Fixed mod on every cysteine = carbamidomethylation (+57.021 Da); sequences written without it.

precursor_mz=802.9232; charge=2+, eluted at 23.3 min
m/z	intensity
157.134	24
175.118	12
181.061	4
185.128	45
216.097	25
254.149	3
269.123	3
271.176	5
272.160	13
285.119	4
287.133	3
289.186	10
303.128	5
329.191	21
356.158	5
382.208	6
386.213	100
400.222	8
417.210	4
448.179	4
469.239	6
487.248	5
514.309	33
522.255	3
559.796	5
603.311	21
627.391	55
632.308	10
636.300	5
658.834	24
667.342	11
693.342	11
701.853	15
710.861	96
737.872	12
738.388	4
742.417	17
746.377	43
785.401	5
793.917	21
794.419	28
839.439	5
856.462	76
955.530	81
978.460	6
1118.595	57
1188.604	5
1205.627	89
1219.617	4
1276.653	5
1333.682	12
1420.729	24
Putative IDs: {"IASQSYVNDLKGPGR": 0.99}
Modified residues: none
Chemical formula: C69H113N21O23
Calculated monoisotopic mass: 1603.8318 Da
Backbone bonds with an ion: 13 of 14
Order not fixed by the main ion series: P13-G14
Annotation: [(175.118, "y1"), (329.191, "y3"), (386.213, "y4"), (514.309, "y5"), (627.391, "y6"), (742.417, "y7"), (856.462, "y8"), (955.530, "y9"), (1118.595, "y10"), (559.796, "y10++"), (1205.627, "y11"), (603.311, "y11++"), (1333.682, "y12"), (667.342, "y12++"), (1420.729, "y13"), (710.861, "y13++"), (746.377, "y14++"), (185.128, "b2"), (272.160, "b3"), (400.222, "b4"), (487.248, "b5"), (978.460, "b9"), (1219.617, "b11"), (1276.653, "b12"), (839.439, "y8-NH3"), (1188.604, "y11-NH3"), (658.834, "y12-NH3++"), (701.853, "y13-H2O++"), (737.872, "y14-NH3++"), (254.149, "b3-H2O"), (382.208, "b4-H2O"), (469.239, "b5-H2O"), (632.308, "b6-H2O"), (157.134, "a2"), (793.917, "precursor-H2O++"), (794.419, "precursor-NH3++"), (216.097, "int(SQ)"), (269.123, "int(ASQ-H2O)"), (285.119, "int(SQS-H2O)"), (287.133, "int(ASQ)"), (303.128, "int(SQS)")]

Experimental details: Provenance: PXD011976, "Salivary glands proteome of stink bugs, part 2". The sample originates from Nezara viridula. Conditions of this sample: material: salivary glands; sex and stage: mature female; extract: soluble protein extract, trypsin digest. Protein cleavage by trypsin. Tandem mass spectra were obtained on Q Exactive Plus.